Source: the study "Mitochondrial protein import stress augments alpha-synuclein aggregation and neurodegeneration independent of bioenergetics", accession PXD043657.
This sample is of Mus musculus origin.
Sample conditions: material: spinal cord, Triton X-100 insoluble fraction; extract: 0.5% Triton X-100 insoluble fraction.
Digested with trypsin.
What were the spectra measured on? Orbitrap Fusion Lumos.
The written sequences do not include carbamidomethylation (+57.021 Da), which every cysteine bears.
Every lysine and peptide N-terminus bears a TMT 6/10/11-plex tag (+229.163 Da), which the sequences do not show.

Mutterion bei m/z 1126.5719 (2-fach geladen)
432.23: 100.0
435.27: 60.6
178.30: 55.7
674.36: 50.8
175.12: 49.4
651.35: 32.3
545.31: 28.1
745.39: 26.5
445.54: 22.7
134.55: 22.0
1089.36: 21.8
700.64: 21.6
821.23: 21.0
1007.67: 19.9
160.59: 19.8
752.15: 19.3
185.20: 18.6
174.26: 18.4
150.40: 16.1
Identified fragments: 175.12 = y1, 435.27 = y3, 651.35 = y5, 432.23 = b2, 545.31 = b3, 674.36 = b4, 745.39 = b5
Candidate: SDLEANAEALTQETDFLR [90%]
Formula: C93[13C]4H155N24[15N]O36
Calculated mass: 2251.1171 Da
Precursor mass error: +5.4 ppm
Backbone bonds with an ion: 7 of 17
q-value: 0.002